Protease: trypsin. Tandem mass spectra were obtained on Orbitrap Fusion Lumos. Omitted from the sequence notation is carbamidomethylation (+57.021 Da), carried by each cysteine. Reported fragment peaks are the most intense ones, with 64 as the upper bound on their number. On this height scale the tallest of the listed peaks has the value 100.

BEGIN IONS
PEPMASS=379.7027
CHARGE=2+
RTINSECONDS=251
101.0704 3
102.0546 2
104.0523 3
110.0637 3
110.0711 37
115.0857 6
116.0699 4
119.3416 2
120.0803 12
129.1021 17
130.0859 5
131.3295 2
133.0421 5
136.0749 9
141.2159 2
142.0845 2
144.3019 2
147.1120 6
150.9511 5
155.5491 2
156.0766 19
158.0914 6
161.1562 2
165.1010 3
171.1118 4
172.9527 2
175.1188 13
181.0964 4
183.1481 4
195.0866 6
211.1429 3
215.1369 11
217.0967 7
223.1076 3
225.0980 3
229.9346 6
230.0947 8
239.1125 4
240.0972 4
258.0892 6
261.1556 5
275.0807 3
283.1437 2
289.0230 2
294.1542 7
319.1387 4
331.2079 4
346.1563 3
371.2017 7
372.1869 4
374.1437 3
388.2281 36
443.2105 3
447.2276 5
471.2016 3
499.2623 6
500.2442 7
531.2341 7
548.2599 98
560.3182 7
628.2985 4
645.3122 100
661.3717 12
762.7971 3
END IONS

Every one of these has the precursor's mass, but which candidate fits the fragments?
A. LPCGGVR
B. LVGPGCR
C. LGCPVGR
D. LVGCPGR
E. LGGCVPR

Answer: A
The number of matched b and y ions is 6 for A, 2 for B, 4 for C, 2 for D and 3 for E.

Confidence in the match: good
Ions assigned:
- y6, 645.31
- y5, 548.26
- y4, 388.23
- y1, 175.12
- internal-PC-CO, 230.09
- y4-NH3, 371.20
- y5-NH3, 531.23
- internal-PC, 258.09
- y1-NH3, 158.09
- immonium C(cam), 133.04
- a2, 183.15
- y3, 331.21
- internal-PCGGV, 471.20
- b2, 211.14
- internal-CGG, 275.08